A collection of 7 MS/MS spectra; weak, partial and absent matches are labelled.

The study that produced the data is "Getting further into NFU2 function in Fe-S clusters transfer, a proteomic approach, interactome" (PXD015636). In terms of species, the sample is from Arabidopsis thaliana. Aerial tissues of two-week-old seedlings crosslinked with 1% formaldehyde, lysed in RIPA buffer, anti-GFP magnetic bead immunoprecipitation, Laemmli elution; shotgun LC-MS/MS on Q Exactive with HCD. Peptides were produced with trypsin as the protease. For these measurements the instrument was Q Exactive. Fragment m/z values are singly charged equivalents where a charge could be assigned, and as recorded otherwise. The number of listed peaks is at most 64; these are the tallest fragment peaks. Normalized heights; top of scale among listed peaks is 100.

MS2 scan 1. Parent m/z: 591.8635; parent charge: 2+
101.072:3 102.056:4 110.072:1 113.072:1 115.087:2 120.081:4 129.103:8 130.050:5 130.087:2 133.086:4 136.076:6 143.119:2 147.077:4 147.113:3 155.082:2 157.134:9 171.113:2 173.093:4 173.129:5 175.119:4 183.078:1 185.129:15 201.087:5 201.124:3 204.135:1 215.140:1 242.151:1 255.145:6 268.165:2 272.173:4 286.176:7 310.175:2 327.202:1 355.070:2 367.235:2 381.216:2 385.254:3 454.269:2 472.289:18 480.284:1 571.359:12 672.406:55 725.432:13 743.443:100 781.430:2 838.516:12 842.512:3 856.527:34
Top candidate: ALTKPLLSPSR 50%
Ion assignments:
| m/z | ion |
|---|---|
| 157.134 | a2 |
| 175.119 | y1 |
| 185.129 | b2 |
| 268.165 | b3-H2O |
| 286.176 | b3 |
| 327.202 | internal-TKP |
| 672.406 | y6 |

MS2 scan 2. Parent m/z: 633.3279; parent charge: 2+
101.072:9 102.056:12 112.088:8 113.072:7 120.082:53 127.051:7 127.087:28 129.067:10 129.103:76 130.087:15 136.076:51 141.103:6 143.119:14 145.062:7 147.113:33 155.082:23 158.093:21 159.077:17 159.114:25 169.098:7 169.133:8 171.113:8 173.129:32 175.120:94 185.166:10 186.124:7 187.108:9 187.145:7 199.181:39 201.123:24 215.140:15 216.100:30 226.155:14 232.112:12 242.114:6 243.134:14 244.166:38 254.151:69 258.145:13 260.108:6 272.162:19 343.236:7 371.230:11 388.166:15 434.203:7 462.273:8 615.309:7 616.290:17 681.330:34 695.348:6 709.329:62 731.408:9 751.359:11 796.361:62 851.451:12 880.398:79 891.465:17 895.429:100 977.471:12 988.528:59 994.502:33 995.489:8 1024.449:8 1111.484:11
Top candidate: GTIVVDNSSAFR 99%
Error: +0.1 ppm
Ion assignments:
| m/z | ion |
|---|---|
| 112.088 | immonium R-NH3 |
| 120.082 | immonium F |
| 158.093 | y1-NH3 |
| 159.077 | b2 |
| 175.120 | y1 |
| 244.166 | a3 |
| 254.151 | b3-H2O |
| 272.162 | b3 |
| 343.236 | a4 |
| 371.230 | b4 |
| 681.330 | y6 |
| 796.361 | y7 |
| 895.429 | y8 |
| 977.471 | y9-NH3 |
| 994.502 | y9 |

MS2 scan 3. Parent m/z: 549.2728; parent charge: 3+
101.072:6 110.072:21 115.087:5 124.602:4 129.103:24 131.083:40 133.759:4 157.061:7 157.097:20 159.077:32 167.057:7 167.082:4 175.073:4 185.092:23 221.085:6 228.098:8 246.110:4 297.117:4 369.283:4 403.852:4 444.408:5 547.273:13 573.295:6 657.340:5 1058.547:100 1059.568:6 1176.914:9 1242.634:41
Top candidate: SASSAPSPSQAKPSSEK 90%
Error: +0.7 ppm
Ion assignments:
| m/z | ion |
|---|---|
| 101.072 | immonium Q |
| 129.103 | y1-H2O |
| 131.083 | a2 |
| 157.061 | internal-SS-H2O |
| 157.097 | internal-PS-CO |
| 159.077 | b2 |
| 167.082 | internal-PS-H2O |
| 175.073 | internal-SS |
| 185.092 | internal-PS |
| 228.098 | b3-H2O |
| 246.110 | b3 |
| 547.273 | y5 |
| 573.295 | y11++ |
| 657.340 | y13++ |
| 1058.547 | y10 |
| 1242.634 | y12 |

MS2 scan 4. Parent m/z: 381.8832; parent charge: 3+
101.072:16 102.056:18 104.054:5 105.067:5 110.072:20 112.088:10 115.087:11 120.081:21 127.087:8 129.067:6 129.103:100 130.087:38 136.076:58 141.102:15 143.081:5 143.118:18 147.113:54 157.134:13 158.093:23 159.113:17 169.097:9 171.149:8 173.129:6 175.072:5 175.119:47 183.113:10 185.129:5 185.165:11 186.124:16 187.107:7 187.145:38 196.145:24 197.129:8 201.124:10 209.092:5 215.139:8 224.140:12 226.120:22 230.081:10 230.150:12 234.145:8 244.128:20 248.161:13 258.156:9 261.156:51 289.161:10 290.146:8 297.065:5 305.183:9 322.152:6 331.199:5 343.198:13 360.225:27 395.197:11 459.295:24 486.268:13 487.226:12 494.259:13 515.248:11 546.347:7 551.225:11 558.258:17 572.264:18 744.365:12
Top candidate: KQEEGIVVNK 99%
Error: -1.5 ppm
Ion assignments:
| m/z | ion |
|---|---|
| 101.072 | immonium Q |
| 102.056 | immonium E |
| 129.103 | y1-H2O |
| 130.087 | y1-NH3 |
| 147.113 | y1 |
| 230.150 | y4++ |
| 244.128 | y2-NH3 |
| 261.156 | y2 |
| 343.198 | y3-NH3 |
| 360.225 | y3 |
| 459.295 | y4 |
| 515.248 | b4 |
| 572.264 | b5 |

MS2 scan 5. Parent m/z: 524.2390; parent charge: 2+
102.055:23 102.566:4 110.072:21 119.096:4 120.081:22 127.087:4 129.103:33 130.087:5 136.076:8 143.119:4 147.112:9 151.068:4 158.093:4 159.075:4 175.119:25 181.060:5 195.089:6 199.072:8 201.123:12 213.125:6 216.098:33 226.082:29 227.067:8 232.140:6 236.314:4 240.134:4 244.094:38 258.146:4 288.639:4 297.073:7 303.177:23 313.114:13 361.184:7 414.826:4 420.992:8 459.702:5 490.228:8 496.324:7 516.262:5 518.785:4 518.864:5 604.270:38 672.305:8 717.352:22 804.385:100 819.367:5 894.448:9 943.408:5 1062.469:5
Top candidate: NESINEEGR 99%
Error: +0.6 ppm
Ion assignments:
| m/z | ion |
|---|---|
| 102.055 | immonium E |
| 158.093 | y1-NH3 |
| 175.119 | y1 |
| 201.123 | internal-SI |
| 216.098 | a2 |
| 226.082 | b2-H2O |
| 227.067 | b2-NH3 |
| 232.140 | y2 |
| 244.094 | b2 |
| 313.114 | b3-H2O |
| 361.184 | y3 |
| 490.228 | y4 |
| 604.270 | y5 |
| 717.352 | y6 |
| 804.385 | y7 |

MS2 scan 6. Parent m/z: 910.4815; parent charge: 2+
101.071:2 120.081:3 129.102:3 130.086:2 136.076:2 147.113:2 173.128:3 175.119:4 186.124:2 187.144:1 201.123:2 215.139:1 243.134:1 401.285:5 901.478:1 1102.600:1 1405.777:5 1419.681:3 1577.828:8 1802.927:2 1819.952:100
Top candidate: LEGDRESTLGFVDLLR 90%
Error: +0.5 ppm
Ion assignments:
| m/z | ion |
|---|---|
| 120.081 | immonium F |
| 175.119 | y1 |
| 215.139 | a2 |
| 243.134 | b2 |
| 401.285 | y3 |
| 901.478 | parent-H2O++ |
| 1405.777 | y12 |
| 1419.681 | b13 |
| 1577.828 | y14 |
| 1819.952 | parent |

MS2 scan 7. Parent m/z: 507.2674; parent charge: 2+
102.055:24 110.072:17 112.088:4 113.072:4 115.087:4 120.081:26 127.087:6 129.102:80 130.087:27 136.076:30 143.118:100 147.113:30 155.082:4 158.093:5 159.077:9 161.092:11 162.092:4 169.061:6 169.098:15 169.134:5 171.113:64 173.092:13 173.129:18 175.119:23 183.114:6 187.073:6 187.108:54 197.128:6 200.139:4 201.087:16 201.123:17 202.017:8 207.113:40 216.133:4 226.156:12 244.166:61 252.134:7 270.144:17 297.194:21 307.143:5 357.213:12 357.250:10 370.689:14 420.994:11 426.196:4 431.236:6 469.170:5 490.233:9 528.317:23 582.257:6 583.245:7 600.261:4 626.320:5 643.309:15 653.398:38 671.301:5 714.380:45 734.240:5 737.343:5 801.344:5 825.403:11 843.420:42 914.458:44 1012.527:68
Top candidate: VAEGEGNLPK 99%
Error: +1.3 ppm
Ion assignments:
| m/z | ion |
|---|---|
| 102.055 | immonium E |
| 129.102 | y1-H2O |
| 130.087 | y1-NH3 |
| 143.118 | a2 |
| 147.113 | y1 |
| 171.113 | b2 |
| 226.156 | y2-H2O |
| 244.166 | y2 |
| 357.250 | y3 |
| 528.317 | y5 |
| 714.380 | y7 |
| 825.403 | y8-H2O |
| 843.420 | y8 |
| 914.458 | y9 |